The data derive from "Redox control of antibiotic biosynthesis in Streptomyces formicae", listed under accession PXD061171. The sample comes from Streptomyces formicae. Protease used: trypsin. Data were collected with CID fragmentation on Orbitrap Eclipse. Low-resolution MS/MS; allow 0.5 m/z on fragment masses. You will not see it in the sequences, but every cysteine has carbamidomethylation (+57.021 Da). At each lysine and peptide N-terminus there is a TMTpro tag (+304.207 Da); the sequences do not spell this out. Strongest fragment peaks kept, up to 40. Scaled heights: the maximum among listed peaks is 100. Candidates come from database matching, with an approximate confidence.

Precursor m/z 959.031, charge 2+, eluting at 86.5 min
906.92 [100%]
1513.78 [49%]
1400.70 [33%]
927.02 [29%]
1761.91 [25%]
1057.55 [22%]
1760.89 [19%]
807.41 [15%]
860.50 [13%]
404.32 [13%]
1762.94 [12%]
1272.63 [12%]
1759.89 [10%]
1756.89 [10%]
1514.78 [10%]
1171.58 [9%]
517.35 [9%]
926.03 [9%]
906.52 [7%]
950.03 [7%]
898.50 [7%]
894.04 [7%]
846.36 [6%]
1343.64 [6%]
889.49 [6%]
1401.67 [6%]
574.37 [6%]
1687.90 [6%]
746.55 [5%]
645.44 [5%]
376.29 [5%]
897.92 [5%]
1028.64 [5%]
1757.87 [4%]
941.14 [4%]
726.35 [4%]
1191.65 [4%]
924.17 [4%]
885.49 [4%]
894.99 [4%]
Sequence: VLGATNPAYFGLYAR, probability 99%
PTMs: only the fixed ones
Chemical formula: C84[13C]7H138N20[15N]2O23
Calculated mass: 1916.0481 Da
Cleavages seen: 8 of 14
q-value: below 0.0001
Protein match: Putative nonspecific lipid-transfer protein (KY5_1127, A0A291Q3T1)
Position in protein: 137-151
Measured neutral mass: 1916.047 Da
Residues the ladder does not order: P7-A8, F10-R15
Fragment matches:
mz,ion
1513.78,y14
1400.70,y13
1057.55,y9
860.50,b6
404.32,b1
1272.63,y11
1514.78,y14 13C
1171.58,y10
517.35,b2
950.03,prec-H2O++
1343.64,y12
889.49,y7
1401.67,y13 13C
574.37,b3
746.55,b5
645.44,b4
376.29,a1
1028.64,b8
726.35,y6
1191.65,b9